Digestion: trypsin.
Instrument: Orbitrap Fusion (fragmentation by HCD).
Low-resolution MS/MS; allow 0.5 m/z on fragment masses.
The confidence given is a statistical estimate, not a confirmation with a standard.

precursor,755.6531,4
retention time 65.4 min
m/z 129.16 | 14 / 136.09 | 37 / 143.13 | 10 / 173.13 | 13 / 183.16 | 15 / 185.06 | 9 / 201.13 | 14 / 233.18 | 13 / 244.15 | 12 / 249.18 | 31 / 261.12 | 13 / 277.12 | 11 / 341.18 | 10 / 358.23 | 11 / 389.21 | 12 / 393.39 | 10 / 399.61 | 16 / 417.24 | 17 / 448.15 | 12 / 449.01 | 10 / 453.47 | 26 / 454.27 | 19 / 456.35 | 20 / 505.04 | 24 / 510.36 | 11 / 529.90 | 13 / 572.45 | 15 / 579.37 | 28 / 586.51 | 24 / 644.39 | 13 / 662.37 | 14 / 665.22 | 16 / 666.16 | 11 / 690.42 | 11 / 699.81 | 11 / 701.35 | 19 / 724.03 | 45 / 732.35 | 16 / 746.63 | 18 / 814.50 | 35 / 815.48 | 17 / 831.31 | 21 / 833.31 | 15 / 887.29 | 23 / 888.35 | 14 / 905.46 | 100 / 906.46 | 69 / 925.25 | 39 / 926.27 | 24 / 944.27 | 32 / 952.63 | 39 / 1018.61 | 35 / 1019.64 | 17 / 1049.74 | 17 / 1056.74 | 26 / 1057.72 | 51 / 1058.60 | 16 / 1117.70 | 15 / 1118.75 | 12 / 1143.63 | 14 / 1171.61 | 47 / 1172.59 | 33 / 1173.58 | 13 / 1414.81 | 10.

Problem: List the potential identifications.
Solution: LSTDQRLPPYPYSSPSLVLPTQPHTPK (99%)

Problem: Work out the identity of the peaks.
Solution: y1-18 129.16, imm(Y) 136.09, a2 or y3(2+) 173.13, b2-18 183.16, b2 201.13, y2 244.15, a4 389.21, b4 417.24, y8(2+) 453.47, b8(2+) 456.35, b9(2+) 505.04, y5 579.37, b10(2+) 586.51, y6-17 690.42, b6 701.35, b7 814.50, b7 iso1 815.48, y8 905.46, y8 iso1 906.46, y17(2+) 925.25, y9 1018.61, y9 iso1 1019.64, y10 1117.70, y10 iso1 1118.75, a10 1143.63, b10 1171.61, b10 iso1 1172.59, y13 1414.81

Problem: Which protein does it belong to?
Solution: CREB-regulated transcription coactivator 2 (CRTC2, Q53ET0), residues 477 to 503.